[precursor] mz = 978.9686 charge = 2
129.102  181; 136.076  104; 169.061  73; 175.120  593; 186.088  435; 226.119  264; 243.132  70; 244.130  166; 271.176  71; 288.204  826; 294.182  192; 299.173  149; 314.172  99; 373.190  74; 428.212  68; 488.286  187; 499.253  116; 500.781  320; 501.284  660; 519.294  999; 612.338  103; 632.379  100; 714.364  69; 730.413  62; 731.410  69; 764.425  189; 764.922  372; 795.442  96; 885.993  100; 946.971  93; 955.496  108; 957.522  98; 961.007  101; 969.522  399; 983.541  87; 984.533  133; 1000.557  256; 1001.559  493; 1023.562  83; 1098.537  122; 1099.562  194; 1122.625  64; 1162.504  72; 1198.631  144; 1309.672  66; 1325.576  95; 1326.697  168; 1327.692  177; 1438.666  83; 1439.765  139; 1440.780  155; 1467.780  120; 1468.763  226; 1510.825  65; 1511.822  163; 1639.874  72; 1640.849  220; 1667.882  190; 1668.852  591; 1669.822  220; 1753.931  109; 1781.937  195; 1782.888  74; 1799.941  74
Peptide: DKM[Oxidation]AEDEVEVYIPQFK - strong, 90%
Modifications: oxidation on M3 | Molecular formula: C87H133N19O30S | Error: +2.0 ppm | Matched intensity: 26% | Bond coverage: 7 of 15 | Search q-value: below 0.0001 | Organism: Homo sapiens | Precursor neutral mass: 1955.923 Da | Order taken from the database: D1-K2, M3-E7, E9-V10, P13-Q14, F15-K16
Peak identities: 129.10 = y_1-H2O | 136.08 = immonium Y | 226.12 = b_2-H2O | 244.13 = b_2 | 294.18 = y_2 | 501.28 = y_4-H2O | 519.29 = y_4 | 632.38 = y_5 | 795.44 = y_6 | 946.97 = prec-CH4SO²⁺ | 1023.56 = y_8 | 1122.63 = y_9 | 1162.50 = b_10 | 1325.58 = b_11 | 1438.67 = b_12

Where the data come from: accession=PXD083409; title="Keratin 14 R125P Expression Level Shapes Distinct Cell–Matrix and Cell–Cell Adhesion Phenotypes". The sample is from Homo sapiens. The sample: material: integrin adhesion complexes from keratinocytes; time: 72 h culture; extract: DTBP-crosslinked integrin adhesion complex isolation, in-gel trypsin digestion. Enzyme used for proteolysis: trypsin. MS instrument: Q Exactive HF.